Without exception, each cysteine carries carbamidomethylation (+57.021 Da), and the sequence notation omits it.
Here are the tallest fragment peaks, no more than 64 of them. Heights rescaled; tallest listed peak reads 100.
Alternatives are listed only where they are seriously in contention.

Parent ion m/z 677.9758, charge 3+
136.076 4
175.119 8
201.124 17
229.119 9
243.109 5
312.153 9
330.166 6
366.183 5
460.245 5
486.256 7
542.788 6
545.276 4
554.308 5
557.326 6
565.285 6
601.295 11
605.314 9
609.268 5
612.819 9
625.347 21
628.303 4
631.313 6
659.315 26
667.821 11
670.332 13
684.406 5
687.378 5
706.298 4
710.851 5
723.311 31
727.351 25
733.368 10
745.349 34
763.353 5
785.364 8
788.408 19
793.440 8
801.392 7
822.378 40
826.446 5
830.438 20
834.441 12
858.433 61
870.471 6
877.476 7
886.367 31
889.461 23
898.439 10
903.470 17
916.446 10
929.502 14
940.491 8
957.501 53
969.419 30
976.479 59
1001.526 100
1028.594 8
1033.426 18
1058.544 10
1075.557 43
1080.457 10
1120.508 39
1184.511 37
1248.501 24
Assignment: DLTLNGAVSQM[Oxidation]YNEM[Oxidation]ASR (fairly confident)
Modifications: oxidation on M11 and oxidation on M15; Elemental formula: C82H134N24O32S2; Precursor mass error: +0.9 ppm; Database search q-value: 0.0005; Observed mass: 2030.906 Da
Fragment annotation:
136.076 4 Y immonium
175.119 8 y1
201.124 17 a2
229.119 9 b2
243.109 5 unassigned
312.153 9 b3-18
330.166 6 b3
366.183 5 unassigned
460.245 5 unassigned
486.256 7 unassigned
542.788 6 unassigned
545.276 4 unassigned
554.308 5 unassigned
557.326 6 unassigned
565.285 6 unassigned
601.295 11 unassigned
605.314 9 unassigned
609.268 5 y5
612.819 9 unassigned
625.347 21 unassigned
628.303 4 unassigned
631.313 6 unassigned
659.315 26 y6-64
667.821 11 unassigned
670.332 13 unassigned
684.406 5 unassigned
687.378 5 unassigned
706.298 4 unassigned
710.851 5 unassigned
723.311 31 y6
727.351 25 unassigned
733.368 10 unassigned
745.349 34 unassigned
763.353 5 unassigned
785.364 8 unassigned
788.408 19 unassigned
793.440 8 unassigned
801.392 7 unassigned
822.378 40 y7-64
826.446 5 unassigned
830.438 20 unassigned
834.441 12 unassigned
858.433 61 unassigned
870.471 6 unassigned
877.476 7 unassigned
886.367 31 y7
889.461 23 unassigned
898.439 10 unassigned
903.470 17 unassigned
916.446 10 unassigned
929.502 14 unassigned
940.491 8 unassigned
957.501 53 unassigned
969.419 30 unassigned
976.479 59 unassigned
1001.526 100 unassigned
1028.594 8 unassigned
1033.426 18 unassigned
1058.544 10 unassigned
1075.557 43 unassigned
1080.457 10 unassigned
1120.508 39 unassigned
1184.511 37 unassigned
1248.501 24 y10

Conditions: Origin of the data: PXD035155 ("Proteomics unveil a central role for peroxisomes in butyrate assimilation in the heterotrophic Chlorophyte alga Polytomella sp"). Species of origin: Polytomella sp. SAG 198.80. Sample details: strain: SAG 198.80; material: cells; medium: HBP medium with butyrate (1 gC/L); time: exponential growth phase. Proteolysis was carried out with trypsin. Note that the instrument was Q Exactive HF.